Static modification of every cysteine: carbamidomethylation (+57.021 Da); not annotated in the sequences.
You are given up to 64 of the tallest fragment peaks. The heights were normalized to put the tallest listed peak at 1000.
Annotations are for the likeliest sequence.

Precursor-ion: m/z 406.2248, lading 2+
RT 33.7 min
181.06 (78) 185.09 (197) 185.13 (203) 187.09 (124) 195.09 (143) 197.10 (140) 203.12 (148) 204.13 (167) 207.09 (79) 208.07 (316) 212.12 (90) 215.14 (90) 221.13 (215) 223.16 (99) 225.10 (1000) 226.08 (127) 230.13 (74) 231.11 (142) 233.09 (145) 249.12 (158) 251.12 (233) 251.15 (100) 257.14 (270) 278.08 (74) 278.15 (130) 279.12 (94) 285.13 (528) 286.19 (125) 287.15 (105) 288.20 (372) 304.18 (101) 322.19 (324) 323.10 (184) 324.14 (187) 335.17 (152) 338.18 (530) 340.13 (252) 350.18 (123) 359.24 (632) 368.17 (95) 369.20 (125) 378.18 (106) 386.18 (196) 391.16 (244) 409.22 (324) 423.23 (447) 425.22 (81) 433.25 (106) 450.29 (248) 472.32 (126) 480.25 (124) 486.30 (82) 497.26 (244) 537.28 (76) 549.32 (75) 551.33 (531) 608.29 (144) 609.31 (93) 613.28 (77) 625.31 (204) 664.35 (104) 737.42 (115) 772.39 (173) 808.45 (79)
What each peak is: y2 (288.20), y3 (359.24), y4 (472.32), b2 (226.08), b3 (340.13), b2-H2O (208.07), b3-NH3 (323.10)
Top hit: [Gln->pyro-Glu]-QNNLAIR
Probability: 95%
Could also be: none
Modifications: cyclisation to pyroglutamate on the N-terminus; Precursor mass error: +0.3 ppm; Bond coverage: 4 of 6; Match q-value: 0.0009; Protein match: Uncharacterized protein (LMXM_27_1220, E9AZ25); Residues: 278-284; Neutral mass: 810.435 Da
Probable second peptide in the scan: SHLAAWTFRK (3+, m/z 406.23): b2 (225.10), b3 (338.18), b4 (409.22), y4 (551.33), y6 (808.45)

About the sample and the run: The sample was prepared from Leishmania mexicana MHOM/GT/2001/U1103. Sample conditions: strain: MHOM/GT/2001/U1103 Cas9 T7; material: flagellar skeletons (axonemes) of promastigotes; genotype: parental (Cas9 T7); extract: detergent- and salt-insoluble flagellar skeleton fraction. Enzyme used for proteolysis: trypsin. MS2 spectra: HCD, acquired on Q Exactive.